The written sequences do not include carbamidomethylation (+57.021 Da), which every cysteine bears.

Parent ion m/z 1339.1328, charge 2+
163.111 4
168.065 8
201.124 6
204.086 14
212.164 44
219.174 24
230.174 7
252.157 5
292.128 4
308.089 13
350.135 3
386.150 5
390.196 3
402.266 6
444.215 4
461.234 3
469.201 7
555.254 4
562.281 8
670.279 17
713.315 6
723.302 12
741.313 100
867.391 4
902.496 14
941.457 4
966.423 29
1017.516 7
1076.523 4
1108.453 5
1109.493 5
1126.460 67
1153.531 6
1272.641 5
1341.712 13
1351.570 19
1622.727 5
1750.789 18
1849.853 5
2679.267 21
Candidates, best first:
1) HSQTTDAPQCPQGTLQVYEGFSLL 90%
Formula: C116H177N31O40S
Calculated monoisotopic mass: 2676.2490 Da
Cleavages seen: 9 of 23
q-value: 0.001
Specificity: one end was not made by the enzyme
Order not shown by the fragments: H1-T5, P8-Q9, P11-Q12, G13-L15, Y18-L24
Peak annotations:
mz,ion
741.313,b(7)+
1126.460,b(10)+
966.423,b(9)+
1351.570,b(12)+
1750.789,b(16)+
670.279,b(6)+
723.302,b(7)-H2O+
201.124,internal SL
1108.453,b(10)-H2O+
1849.853,b(17)+
1622.727,b(15)+
386.150,internal PQC
867.391,b(16)-NH3++
555.254,b(5)+
292.128,internal GFS
350.135,internal YEG

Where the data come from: The sample is from Homo sapiens. Recorded for this sample: material: kidney glomeruli (laser-microdissected, FFPE biopsy); clinical group: primary focal segmental glomerulosclerosis. Cleaved with trypsin. Instrument of acquisition: Q Exactive.